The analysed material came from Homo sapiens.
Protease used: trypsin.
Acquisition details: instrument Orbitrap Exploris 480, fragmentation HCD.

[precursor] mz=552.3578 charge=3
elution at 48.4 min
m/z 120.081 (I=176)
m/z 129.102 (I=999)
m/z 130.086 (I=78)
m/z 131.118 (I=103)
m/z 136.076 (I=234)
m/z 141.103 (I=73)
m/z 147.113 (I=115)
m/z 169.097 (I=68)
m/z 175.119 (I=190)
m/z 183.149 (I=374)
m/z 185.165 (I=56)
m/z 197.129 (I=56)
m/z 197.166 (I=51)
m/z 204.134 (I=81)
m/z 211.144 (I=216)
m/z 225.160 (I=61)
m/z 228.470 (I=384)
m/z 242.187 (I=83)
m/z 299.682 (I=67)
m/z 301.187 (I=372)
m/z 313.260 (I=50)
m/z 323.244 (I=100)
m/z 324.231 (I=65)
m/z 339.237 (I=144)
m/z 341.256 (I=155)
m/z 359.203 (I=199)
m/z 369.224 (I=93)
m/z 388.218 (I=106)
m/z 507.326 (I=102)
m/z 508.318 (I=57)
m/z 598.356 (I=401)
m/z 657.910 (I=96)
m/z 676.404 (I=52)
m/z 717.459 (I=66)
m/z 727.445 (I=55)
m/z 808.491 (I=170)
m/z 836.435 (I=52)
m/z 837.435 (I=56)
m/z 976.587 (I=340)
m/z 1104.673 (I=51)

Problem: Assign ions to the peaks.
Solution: 129.102 -> y1-H2O+, 130.086 -> y1-NH3+, 141.103 -> int PA-CO, 147.113 -> y1+, 169.097 -> int PA, 197.129 -> int VP, 204.134 -> y2+, 211.144 -> b4-NH3++, 225.160 -> b2-NH3+, 242.187 -> b2+, 299.682 -> y6++, 301.187 -> y3+, 313.260 -> a3+, 323.244 -> b3-H2O+, 324.231 -> b3-NH3+, 339.237 -> int PIK, 341.256 -> b3+, 388.218 -> y4+, 507.326 -> int PIKPA, 598.356 -> y6+, 657.910 -> y13++, 717.459 -> b14-H2O++, 808.491 -> y8+, 976.587 -> y10+, 1104.673 -> y11+

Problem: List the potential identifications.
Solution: KLVPIKPAPLPLSPGK
ID confidence: 0.99

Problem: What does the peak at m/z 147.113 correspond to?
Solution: m/z 147.113, ion y1+, the last residue (K), charge 1+.

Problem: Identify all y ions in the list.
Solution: y1, y2, y3, y4, y6, y8, y10, y11 and y13.

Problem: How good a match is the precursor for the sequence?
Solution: Error in ppm: -1.8 (calculated m/z 552.3588).

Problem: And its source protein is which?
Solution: Transcription factor Sp2 (SP2, Q02086), residues 66 to 81.